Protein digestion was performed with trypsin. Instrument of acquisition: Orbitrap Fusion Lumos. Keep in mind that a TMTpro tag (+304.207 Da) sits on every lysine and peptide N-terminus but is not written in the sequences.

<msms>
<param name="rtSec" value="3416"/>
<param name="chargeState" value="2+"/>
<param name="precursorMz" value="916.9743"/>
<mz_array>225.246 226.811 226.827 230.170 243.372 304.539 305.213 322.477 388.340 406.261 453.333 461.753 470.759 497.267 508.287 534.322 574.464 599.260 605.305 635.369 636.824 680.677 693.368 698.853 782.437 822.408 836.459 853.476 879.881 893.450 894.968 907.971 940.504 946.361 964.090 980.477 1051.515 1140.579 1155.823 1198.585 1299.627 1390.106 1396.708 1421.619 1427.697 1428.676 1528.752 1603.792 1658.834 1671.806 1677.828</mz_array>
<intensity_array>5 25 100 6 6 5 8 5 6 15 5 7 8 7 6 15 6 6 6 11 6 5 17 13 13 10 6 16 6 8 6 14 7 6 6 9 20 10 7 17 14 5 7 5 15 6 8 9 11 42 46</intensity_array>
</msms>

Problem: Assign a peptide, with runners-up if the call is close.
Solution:
- TQTFASAEANAVYR [very high, 99%]

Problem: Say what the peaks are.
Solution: 305.213 (whole tag) | 406.261 (b1) | 508.287 (y4) | 534.322 (b2) | 605.305 (y5-NH3) | 635.369 (b3) | 693.368 (y6) | 782.437 (b4) | 822.408 (y7) | 836.459 (b5-NH3) | 853.476 (b5) | 893.450 (y8) | 907.971 (prec-H2O 2+) | 940.504 (b6) | 980.477 (y9) | 1051.515 (y10) | 1140.579 (b8) | 1198.585 (y11) | 1299.627 (y12) | 1396.708 (b11) | 1427.697 (y13) | 1658.834 (b13)

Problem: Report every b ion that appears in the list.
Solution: b1, b2, b3, b4, b5, b6, b8, b11 and b13.

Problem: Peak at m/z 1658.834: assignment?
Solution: The signal at m/z 1658.834 corresponds to b13, namely the first 13 residues (TQTFASAEANAVY), charge 1+.

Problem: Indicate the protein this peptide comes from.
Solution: Fibronectin type-III domain-containing protein (Bd1117, Q6MNW3), residues 377 to 390.